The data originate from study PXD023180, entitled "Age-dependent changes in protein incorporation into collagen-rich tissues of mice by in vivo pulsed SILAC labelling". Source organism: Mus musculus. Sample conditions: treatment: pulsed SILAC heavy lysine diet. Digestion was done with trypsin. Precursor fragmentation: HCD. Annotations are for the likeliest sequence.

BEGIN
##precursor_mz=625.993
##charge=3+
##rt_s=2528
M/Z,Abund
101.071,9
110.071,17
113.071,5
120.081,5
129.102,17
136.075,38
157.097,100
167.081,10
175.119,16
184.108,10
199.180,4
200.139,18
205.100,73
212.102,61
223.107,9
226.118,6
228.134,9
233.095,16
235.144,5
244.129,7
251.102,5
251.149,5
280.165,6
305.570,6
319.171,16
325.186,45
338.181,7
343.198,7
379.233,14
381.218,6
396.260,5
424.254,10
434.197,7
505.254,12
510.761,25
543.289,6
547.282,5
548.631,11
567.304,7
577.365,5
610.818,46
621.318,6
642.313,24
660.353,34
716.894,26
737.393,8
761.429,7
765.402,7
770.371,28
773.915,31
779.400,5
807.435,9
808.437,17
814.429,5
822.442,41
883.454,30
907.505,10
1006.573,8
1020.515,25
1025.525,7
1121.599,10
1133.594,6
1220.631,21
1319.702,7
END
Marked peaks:
- 175.119: y1
- 505.254: y4
- 642.313: y5
- 770.371: y6
- 883.454: y7
- 1020.515: y8
- 510.761: y8++
- 1133.594: y9
- 567.304: y9++
- 1220.631: y10
- 610.818: y10++
- 1319.702: y11
- 660.353: y11++
- 716.894: y12++
- 773.915: y13++
- 822.442: y14++
- 548.631: y14+++
- 233.095: b2
- 765.402: y13-NH3++
- 205.100: a2
- 184.108: internal PN-CO
- 200.139: internal NL-CO
- 212.102: internal PN
- 228.134: internal NL
- 251.149: internal LH
- 325.186: internal PNL
- 338.181: internal SLH
- 424.254: internal PNLV
- 101.071: imm. Q
- 110.071: imm. H
Top hit: TMPNLVSLHLQHCNIR (0.99)
Modified residues: none
Elemental formula: C80H134N26O22S2
Monoisotopic mass: 1874.9607 Da
Matched intensity: 64%
Bond coverage: 12 of 15
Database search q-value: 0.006
Source protein: Chondroadherin (Chad, O55226)
Neutral mass: 1874.957 Da